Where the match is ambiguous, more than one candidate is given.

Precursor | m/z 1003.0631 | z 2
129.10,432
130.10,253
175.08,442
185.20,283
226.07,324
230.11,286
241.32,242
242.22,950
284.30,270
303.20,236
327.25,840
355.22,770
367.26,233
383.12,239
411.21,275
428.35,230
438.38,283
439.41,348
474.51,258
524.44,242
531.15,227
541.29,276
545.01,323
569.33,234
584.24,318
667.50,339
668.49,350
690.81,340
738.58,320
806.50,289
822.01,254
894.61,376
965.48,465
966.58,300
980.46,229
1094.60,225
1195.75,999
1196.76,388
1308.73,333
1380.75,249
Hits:
1) LAGLLTGALTEAGVAHQVQR 99%
Chemical formula: C87H149N27O27 | Calculated monoisotopic mass: 2004.1116 Da | Precursor error: +0.0 ppm | Share of listed intensity explained: 57% | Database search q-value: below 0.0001 | Taxon: Mycolicibacterium smegmatis | Neutral mass: 2004.112 Da
Peak annotations: {"1195.75": "y11", "242.22": "b3", "327.25": "a4", "355.22": "b4", "965.48": "y9", "175.08": "y1", "1196.76": "y11 isotope", "894.61": "y8", "690.81": "y13(2+)", "667.50": "y5", "1308.73": "y12", "738.58": "y6", "966.58": "y9 isotope", "185.20": "b2", "541.29": "a6", "303.20": "y2", "569.33": "b6", "1094.60": "y10"}

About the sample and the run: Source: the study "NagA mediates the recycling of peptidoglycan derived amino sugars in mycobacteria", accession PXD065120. The sample originates from Mycolicibacterium smegmatis. Experimental condition: material: whole cells; medium: Middlebrook 7H9; time: mid-exponential phase (OD600 0.8); genotype: nagA deletion mutant. The sample was digested using trypsin. Data were collected on Orbitrap Fusion. Fragment masses are of low resolution, good to about 0.5 m/z.